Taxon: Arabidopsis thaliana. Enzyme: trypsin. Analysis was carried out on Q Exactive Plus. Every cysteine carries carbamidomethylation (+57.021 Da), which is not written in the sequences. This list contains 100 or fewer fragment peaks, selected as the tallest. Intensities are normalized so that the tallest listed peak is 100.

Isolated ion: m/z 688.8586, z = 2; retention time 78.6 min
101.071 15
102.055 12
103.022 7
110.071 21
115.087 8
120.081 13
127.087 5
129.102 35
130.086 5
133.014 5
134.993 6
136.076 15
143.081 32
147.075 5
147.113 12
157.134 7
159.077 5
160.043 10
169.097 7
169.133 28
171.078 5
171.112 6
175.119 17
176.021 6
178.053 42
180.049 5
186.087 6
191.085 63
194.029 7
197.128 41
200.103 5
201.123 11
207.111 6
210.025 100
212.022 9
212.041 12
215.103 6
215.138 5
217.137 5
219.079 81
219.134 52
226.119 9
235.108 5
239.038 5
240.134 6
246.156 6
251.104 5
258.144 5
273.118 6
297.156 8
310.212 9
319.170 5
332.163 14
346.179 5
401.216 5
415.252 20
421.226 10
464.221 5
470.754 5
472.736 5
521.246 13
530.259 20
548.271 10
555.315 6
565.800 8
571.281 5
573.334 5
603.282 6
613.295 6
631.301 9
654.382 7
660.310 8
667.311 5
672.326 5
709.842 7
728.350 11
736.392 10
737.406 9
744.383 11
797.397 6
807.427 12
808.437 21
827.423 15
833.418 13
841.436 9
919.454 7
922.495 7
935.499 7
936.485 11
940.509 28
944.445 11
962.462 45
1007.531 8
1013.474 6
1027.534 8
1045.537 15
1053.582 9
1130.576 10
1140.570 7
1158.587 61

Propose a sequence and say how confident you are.
SMLGSQKTEPVLS (secure, 99%)

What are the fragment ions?
Imm-Q 101.071
Imm-E 102.055
a(2) 191.085
y(2)-H2O 201.123
b(2) 219.079
y(2) 219.134
int LGS-H2O 240.134
int LGS 258.144
int GSQ 273.118
int PVL 310.212
b(3) 332.163
int GSQK 401.216
y(4) 415.252
b(10)++ 530.259
b(11)-NH3++ 571.281
b(8) 833.418
b(9)-H2O 944.445
b(9) 962.462
y(10)-H2O 1027.534
y(10) 1045.537
b(11)-H2O 1140.570
b(11) 1158.587

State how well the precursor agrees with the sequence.
Referenced to the computed m/z of 688.8581, the error is +0.7 ppm.

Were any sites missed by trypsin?
Yes; the enzyme missed 1, after K7.

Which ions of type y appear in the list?
y2, y4 and y10.

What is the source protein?
Protein PAT1 homolog (PAT1, Q0WPK4), residues 781 to 793 (other genes whose proteins hold it: 3).